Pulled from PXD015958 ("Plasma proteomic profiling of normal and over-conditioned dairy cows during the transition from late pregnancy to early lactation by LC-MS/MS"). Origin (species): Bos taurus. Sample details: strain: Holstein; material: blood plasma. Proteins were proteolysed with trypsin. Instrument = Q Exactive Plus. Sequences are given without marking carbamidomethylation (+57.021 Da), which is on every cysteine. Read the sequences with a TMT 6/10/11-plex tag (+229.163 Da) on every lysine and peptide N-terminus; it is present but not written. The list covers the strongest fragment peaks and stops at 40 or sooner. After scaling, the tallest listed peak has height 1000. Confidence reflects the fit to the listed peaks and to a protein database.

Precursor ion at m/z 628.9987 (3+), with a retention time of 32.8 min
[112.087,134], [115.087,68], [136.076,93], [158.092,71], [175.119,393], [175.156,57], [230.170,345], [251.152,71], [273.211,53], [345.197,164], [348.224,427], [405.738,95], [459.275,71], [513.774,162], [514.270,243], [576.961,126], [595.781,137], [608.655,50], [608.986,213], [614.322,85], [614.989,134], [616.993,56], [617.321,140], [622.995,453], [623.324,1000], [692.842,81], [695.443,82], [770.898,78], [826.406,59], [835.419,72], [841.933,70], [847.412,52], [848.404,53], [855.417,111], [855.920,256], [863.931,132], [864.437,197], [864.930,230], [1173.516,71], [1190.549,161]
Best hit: N(deam)RQTESEDKYR (firm)
Modifications: deamidation on N1
Monoisotopic mass: 1883.9743 Da
Backbone bonds with an ion: 6 of 10
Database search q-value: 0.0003
Residues the ladder does not order: Q3-E5, S6-E7, K9-Y10
Ions assigned:
112.087: R-NH3 immonium
136.076: Y immonium
158.092: y1-NH3
175.119: y1
230.170: intact tag
251.152: b2++
345.197: b1
348.224: y3++
405.738: y4++
513.774: y6++
514.270: y10+++
595.781: b8++
622.995: precursor-H2O+++
623.324: precursor-NH3+++
692.842: y9++
695.443: y3
770.898: y10++
1173.516: b8-NH3
1190.549: b8